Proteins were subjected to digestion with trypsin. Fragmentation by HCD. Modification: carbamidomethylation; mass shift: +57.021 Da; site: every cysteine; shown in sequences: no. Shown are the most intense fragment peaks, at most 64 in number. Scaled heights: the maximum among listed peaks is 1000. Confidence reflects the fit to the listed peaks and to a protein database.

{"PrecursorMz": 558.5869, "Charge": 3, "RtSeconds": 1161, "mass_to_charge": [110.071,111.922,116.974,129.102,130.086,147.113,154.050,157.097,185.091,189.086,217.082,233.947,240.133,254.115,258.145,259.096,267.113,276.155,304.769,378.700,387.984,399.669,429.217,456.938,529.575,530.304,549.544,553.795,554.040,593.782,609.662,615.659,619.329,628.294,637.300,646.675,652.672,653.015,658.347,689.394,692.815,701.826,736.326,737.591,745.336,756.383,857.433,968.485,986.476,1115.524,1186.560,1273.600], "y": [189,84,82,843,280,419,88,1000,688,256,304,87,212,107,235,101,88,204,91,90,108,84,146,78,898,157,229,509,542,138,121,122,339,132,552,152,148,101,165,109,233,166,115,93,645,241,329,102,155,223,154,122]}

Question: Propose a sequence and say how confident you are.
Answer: SPSESAEETHTLEEK, probability 99%

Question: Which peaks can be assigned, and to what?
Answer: a2 = 157.097 | y14+++ = 529.575 | y1-H2O = 129.102 | b2 = 185.091 | y13++ = 745.336 | y11++ = 637.300 | y1 = 147.113 | y5 = 619.329 | y7 = 857.433 | int SE = 217.082 | y1-NH3 = 130.086 | int SE-CO = 189.086 | y6 = 756.383 | y2-H2O = 258.145 | y12-H2O++ = 692.815 | y9 = 1115.524 | y2 = 276.155 | immonium H = 110.071 | y12++ = 701.826 | y8 = 986.476 | y10 = 1186.560 | y7++ = 429.217 | y10++ = 593.782 | y11-H2O++ = 628.294 | y11 = 1273.600 | y13-H2O++ = 736.326 | b3-H2O = 254.115 | y6++ = 378.700